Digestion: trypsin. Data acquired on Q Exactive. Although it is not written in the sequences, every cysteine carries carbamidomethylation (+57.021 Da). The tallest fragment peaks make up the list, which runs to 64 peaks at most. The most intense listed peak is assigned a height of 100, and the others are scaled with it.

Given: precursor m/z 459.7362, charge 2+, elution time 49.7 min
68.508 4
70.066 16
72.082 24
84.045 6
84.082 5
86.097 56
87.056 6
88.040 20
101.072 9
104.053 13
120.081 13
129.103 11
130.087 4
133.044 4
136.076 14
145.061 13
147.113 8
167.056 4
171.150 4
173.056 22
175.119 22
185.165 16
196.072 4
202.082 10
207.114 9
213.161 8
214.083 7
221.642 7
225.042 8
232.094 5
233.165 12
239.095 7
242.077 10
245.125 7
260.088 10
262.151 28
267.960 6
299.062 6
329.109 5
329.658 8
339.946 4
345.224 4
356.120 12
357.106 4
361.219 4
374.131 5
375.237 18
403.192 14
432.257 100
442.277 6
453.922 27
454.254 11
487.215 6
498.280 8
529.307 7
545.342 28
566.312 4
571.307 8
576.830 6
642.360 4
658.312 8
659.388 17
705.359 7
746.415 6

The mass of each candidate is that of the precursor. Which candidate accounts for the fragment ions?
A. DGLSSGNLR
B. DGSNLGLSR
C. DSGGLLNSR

Best fit: B
Matched b and y ions stand at 3 for A, 11 for B and 4 for C.

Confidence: firm
Fragment assignments:
imm(L/I)	86.097
imm(N)	87.056
a1	88.040
a2	145.061
b2	173.056
y1	175.119
SN internal	202.082
a3	232.094
b3-H2O	242.077
y2-NH3	245.125
b3	260.088
y2	262.151
b4-H2O	356.120
b4-NH3	357.106
b4	374.131
y3	375.237
y4	432.257
b5	487.215
y5	545.342
y6-NH3	642.360
y6	659.388
y7	746.415